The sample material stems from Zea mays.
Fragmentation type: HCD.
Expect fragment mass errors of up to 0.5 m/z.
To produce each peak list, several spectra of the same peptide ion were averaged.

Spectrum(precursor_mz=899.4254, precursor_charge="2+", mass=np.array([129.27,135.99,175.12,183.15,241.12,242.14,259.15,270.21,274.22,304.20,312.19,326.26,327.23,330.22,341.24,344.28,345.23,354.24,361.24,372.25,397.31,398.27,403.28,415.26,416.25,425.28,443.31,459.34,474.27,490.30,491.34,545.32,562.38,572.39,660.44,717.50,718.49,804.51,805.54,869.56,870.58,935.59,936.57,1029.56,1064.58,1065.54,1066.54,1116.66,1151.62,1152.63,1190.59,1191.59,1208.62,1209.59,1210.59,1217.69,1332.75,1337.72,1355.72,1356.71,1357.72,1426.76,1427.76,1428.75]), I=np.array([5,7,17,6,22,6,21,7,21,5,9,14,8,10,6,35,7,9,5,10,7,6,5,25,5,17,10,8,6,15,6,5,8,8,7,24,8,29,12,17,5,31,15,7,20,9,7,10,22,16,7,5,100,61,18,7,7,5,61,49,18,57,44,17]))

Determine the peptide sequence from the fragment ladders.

In neutral form, the 2+ precursor at m/z 899.4254 has a mass of 1796.836 Da.

y series from the C-terminal end, starting value H2O + H+ (19.018):
y1 175.12: +156.10 = R
y2 274.22: +99.10 = V
y3 403.28: +129.06 = E
y4 490.30: +87.02 = S
y6 660.44: +170.14 = a mass that would fit A + V, or G + L/I
y7 717.50: +57.06 = G
y8 804.51: +87.01 = S
y9 935.59: +131.08 = M
y10 1064.58: +128.99 = E
y11 1151.62: +87.04 = S
y12 1208.62: +57.00 = G
y13 1355.72: +147.10 = F
y14 1426.76: +71.04 = A
Mass difference, last y ion to MH+: 371.08 = a gap, left open

b series (read from the N-terminus; start 1.007, a proton):
b 259.15: +258.14 = possibly E + E
b 372.25: +113.10 = L/I
b 443.31: +71.06 = A

Together the steps give (258.14 Da)LAFGSEMSG(170.14 Da)SEVR, with each open stretch written as its mass. L = Leu or Ile.

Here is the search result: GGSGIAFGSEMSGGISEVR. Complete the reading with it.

GGSG weighs 258.096, for the gap of 258.14.
GI weighs 170.106, for the gap of 170.14.
The peptide's calculated mass is 1796.836 Da.

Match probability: 99%
Peak annotations: 175.12: y1, 241.12: b4-18, 259.15: b4, 274.22: y2, 344.28: a5, 354.24: b5-18, 372.25: b5, 403.28: y3, 415.26: a6, 425.28: b6-18, 443.31: b6, 459.34: y9-18^2+, 490.30: y4, 491.34: y4 13C, 562.38: a7, 572.39: b7-18, 660.44: y6, 717.50: y7, 718.49: y7 13C, 804.51: y8, 805.54: y8 13C, 935.59: y9, 936.57: y9 13C, 1064.58: y10, 1065.54: y10 13C, 1151.62: y11, 1152.63: y11 13C, 1190.59: y12-18, 1208.62: y12, 1209.59: y12 13C, 1337.72: y13-18, 1355.72: y13, 1356.71: y13 13C, 1426.76: y14, 1427.76: y14 13C